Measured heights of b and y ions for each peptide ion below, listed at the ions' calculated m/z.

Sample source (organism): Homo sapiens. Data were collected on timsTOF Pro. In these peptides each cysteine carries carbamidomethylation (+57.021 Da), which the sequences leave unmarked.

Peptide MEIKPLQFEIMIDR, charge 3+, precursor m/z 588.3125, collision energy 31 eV
403.230: 73.7% = y3; 534.270: 64.0% = y4; 558.792: 100.0% = b9 2+; 647.354: 31.6% = y5; 776.397: 25.4% = y6; 923.466: 54.4% = y7
1261.661: 57.0% = y10

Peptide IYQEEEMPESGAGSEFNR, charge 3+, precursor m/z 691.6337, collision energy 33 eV
277.155: 37.9% = b2; 355.167: 100.0% = y6 2+; 419.196: 51.6% = y8 2+; 436.230: 59.7% = y3; 534.256: 58.9% = b4; 575.760: 74.2% = y11 2+
652.305: 50.8% = y5; 663.298: 47.6% = b5; 709.326: 41.1% = y6; 780.363: 88.7% = y7; 792.341: 54.1% = b6; 837.385: 50.8% = y8
923.382: 75.8% = b7; 924.417: 51.6% = y9; 1053.460: 23.4% = y10; 1150.512: 64.5% = y11

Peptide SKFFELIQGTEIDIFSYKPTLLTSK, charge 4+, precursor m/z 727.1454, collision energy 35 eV
216.134: 21.7% = b2; 234.145: 20.7% = y2; 335.193: 22.9% = y3; 433.245: 30.0% = b7 2+; 444.282: 66.9% = y8 2+; 448.277: 22.3% = y4
510.271: 31.6% = b4; 561.361: 15.2% = y5; 639.314: 27.6% = b5; 640.830: 20.7% = b11 2+; 642.864: 35.3% = y11 2+; 662.408: 26.6% = y6
699.406: 22.0% = y12 2+; 752.398: 100.0% = b6; 756.919: 17.3% = y13 2+; 759.461: 27.9% = y7; 813.461: 20.4% = y14 2+; 865.482: 31.3% = b7
877.982: 36.8% = y15 2+; 887.556: 38.7% = y8; 928.506: 19.8% = y16 2+; 957.017: 42.1% = y17 2+; 993.540: 19.2% = b8; 1021.046: 18.9% = y18 2+
1050.562: 16.7% = b9; 1050.619: 6.8% = y9; 1077.588: 22.3% = y19 2+; 1137.651: 7.7% = y10; 1151.609: 15.5% = b10; 1280.652: 3.4% = b11

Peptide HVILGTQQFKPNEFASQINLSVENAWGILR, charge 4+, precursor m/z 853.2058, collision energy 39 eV
350.219: 33.9% = b3; 458.309: 61.7% = y4; 520.324: 61.7% = b5; 621.372: 20.9% = b6; 644.388: 47.8% = y5; 682.378: 41.7% = b12 2+
746.899: 80.9% = b13 2+; 749.430: 66.9% = b7; 806.944: 83.5% = y14 2+; 820.433: 100.0% = b14 2+; 829.468: 69.6% = y7; 855.952: 46.9% = b15 2+
877.489: 43.5% = b8; 958.510: 19.1% = y8; 959.513: 46.9% = y17 2+; 963.497: 86.1% = b17 2+; 1024.557: 66.1% = b9; 1077.061: 50.4% = b19 2+
1144.611: 41.7% = y10; 1152.652: 63.5% = b10; 1257.695: 39.1% = y11

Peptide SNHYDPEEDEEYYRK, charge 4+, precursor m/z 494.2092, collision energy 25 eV
303.214: 9.8% = y2; 309.119: 41.1% = b5 2+; 339.141: 15.9% = b3; 357.646: 15.1% = b6 2+; 379.695: 7.9% = y5 2+; 422.167: 16.9% = b7 2+
444.217: 16.1% = y6 2+; 466.277: 39.7% = y3; 501.730: 26.7% = y7 2+; 502.204: 18.9% = b4; 566.251: 53.8% = y8 2+; 617.231: 100.0% = b5
629.341: 42.6% = y4; 630.773: 35.8% = y9 2+; 679.299: 25.1% = y10 2+; 714.284: 7.5% = b6; 758.383: 19.3% = y5; 843.327: 13.4% = b7
887.426: 10.8% = y6; 1002.453: 2.6% = y7; 1131.495: 13.4% = y8; 1260.538: 9.4% = y9

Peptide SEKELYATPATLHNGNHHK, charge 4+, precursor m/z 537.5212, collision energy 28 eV
284.172: 41.5% = y2; 345.177: 48.0% = b3; 411.206: 74.8% = b7 2+; 422.202: 7.3% = y7 2+; 474.219: 71.5% = b4; 529.268: 51.2% = y9 2+
535.274: 100.0% = y4; 564.786: 78.9% = y10 2+; 587.304: 74.8% = b5; 592.295: 29.3% = y5; 613.313: 72.4% = y11 2+; 706.338: 41.5% = y6
750.367: 74.8% = b6; 821.404: 56.9% = b7; 843.397: 38.2% = y7; 922.452: 8.1% = b8; 956.481: 18.7% = y8; 1057.529: 39.8% = y9

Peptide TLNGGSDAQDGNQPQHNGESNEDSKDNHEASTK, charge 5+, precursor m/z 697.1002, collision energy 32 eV
329.182: 100.0% = b3; 335.193: 77.0% = y3; 386.203: 55.6% = b4; 393.691: 64.3% = y7 2+; 406.230: 49.2% = y4; 535.272: 56.3% = y5
558.768: 48.4% = y10 2+; 616.281: 25.4% = y11 2+; 645.284: 76.2% = b7; 672.331: 43.7% = y6; 680.802: 31.7% = y12 2+; 716.321: 7.9% = b8
781.340: 56.3% = y14 2+; 786.374: 64.3% = y7; 844.380: 33.3% = b9; 874.372: 80.2% = y16 2+; 901.401: 36.5% = y8; 1029.496: 41.3% = y9
1112.479: 73.0% = y20 2+; 1116.528: 7.1% = y10; 1231.555: 7.1% = y11

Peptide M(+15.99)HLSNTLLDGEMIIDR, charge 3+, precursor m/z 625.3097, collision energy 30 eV
290.146: 33.7% = y2; 350.658: 40.3% = b6 2+; 398.186: 38.7% = b3; 403.230: 43.6% = y3; 407.200: 40.7% = b7 2+; 463.742: 35.4% = b8 2+
485.218: 53.5% = b4; 516.314: 75.7% = y4; 549.766: 32.5% = b10 2+; 599.261: 30.0% = b5; 647.354: 35.4% = y5; 695.356: 31.7% = y12 2+
700.308: 100.0% = b6; 776.397: 18.9% = y6; 813.392: 25.9% = b7; 833.419: 45.3% = y7; 926.476: 9.9% = b8; 948.445: 16.9% = y8
1041.503: 10.7% = b9; 1061.530: 19.8% = y9; 1098.525: 23.5% = b10

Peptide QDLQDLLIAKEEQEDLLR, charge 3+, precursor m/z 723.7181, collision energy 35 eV
357.177: 60.7% = b3; 401.287: 100.0% = y3; 615.820: 53.2% = y10 2+; 645.357: 59.1% = y5; 672.362: 53.2% = y11 2+; 773.415: 10.8% = y6
785.446: 47.3% = y13 2+; 906.989: 48.9% = y15 2+; 1031.500: 26.9% = y8

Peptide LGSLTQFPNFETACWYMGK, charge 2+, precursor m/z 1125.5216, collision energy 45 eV
258.145: 15.6% = b3; 335.175: 70.4% = y3; 371.229: 40.2% = b4; 472.277: 51.3% = b5; 498.238: 32.2% = y4; 600.335: 85.9% = b6
684.317: 41.2% = y5; 747.404: 100.0% = b7; 844.348: 39.7% = y6; 844.456: 35.7% = b8; 915.385: 20.1% = y7; 1016.433: 34.7% = y8
1105.568: 28.6% = b10; 1145.475: 21.1% = y9; 1234.610: 24.6% = b11; 1292.544: 28.1% = y10; 1406.587: 9.5% = y11; 1406.695: 10.1% = b13
1503.640: 35.7% = y12; 1650.708: 32.7% = y13

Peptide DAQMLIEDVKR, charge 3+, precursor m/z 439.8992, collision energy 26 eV
201.645: 20.9% = y3 2+; 303.214: 12.0% = y2; 315.130: 12.0% = b3; 380.222: 40.5% = y6 2+; 402.282: 24.8% = y3; 436.764: 7.1% = y7 2+
502.284: 20.1% = y8 2+; 517.309: 41.9% = y4; 559.254: 11.4% = b5; 566.313: 15.9% = y9 2+; 646.352: 100.0% = y5; 672.339: 9.4% = b6
759.436: 47.8% = y6; 872.520: 20.7% = y7; 1003.560: 5.9% = y8

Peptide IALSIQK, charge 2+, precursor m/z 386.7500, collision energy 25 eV
275.171: 29.9% = y2; 388.255: 37.5% = y3; 475.287: 24.0% = y4; 588.372: 38.0% = y5; 659.409: 100.0% = y6

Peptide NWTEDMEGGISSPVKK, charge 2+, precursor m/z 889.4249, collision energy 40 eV
275.208: 48.8% = y2; 301.130: 52.9% = b2; 374.276: 83.4% = y3; 402.177: 33.1% = b3; 471.329: 17.4% = y4; 531.220: 75.2% = b4
558.361: 56.2% = y5; 645.393: 28.9% = y6; 646.247: 47.1% = b5; 758.477: 24.0% = y7; 815.499: 57.0% = y8; 872.520: 100.0% = y9
1001.563: 55.4% = y10; 1247.630: 41.3% = y12; 1477.720: 17.4% = y14